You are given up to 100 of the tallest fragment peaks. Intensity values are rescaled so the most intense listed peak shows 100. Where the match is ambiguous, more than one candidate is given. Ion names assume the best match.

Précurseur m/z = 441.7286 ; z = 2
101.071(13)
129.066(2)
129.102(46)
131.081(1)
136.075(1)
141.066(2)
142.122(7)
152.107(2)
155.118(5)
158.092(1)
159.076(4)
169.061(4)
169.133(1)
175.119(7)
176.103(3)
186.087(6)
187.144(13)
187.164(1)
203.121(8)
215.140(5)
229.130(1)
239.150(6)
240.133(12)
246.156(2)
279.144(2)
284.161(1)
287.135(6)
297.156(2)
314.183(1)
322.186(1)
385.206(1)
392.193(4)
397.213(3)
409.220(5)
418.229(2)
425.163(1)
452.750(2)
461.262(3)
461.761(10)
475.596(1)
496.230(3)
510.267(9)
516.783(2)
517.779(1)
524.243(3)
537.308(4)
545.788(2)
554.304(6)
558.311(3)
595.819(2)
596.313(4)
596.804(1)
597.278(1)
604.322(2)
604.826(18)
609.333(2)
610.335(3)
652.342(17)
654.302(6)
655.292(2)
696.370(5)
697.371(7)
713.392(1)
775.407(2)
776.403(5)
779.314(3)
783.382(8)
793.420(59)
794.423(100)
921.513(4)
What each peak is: {"537.308": "y4", "652.342": "y5", "783.382": "y6", "392.193": "y6++", "129.102": "y1-H2O", "203.121": "a2"}
Best candidate: VMDSFRK, 0.90
Theoretical neutral mass: 881.4429 Da | Explained intensity: 18% | Bond coverage: 3 of 6 | Source protein: RNA helicase (Amuc_0452, B2UNH8) | Location: 286-292 | Taxon: Akkermansia muciniphila | Order not shown by the fragments: S4-K7
Apparently also in the isolation window: ITGQKPSVTYAR/3 at m/z 440.91, with y1 175.119, b2 215.140, y2 246.156, y3 409.220, y4 510.267, y5 609.333, y6 696.370, y7 793.420, y8 921.513

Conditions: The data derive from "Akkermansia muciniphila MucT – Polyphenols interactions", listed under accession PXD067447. This sample is of Akkermansia muciniphila ATCC BAA-835 origin. Conditions of this sample: strain: MucT (ATCC BAA-835); material: cells; medium: basal medium; treatment: vehicle control; time: 12 h. Digested with trypsin. Instrument = Orbitrap Exploris 480; fragmentation = HCD.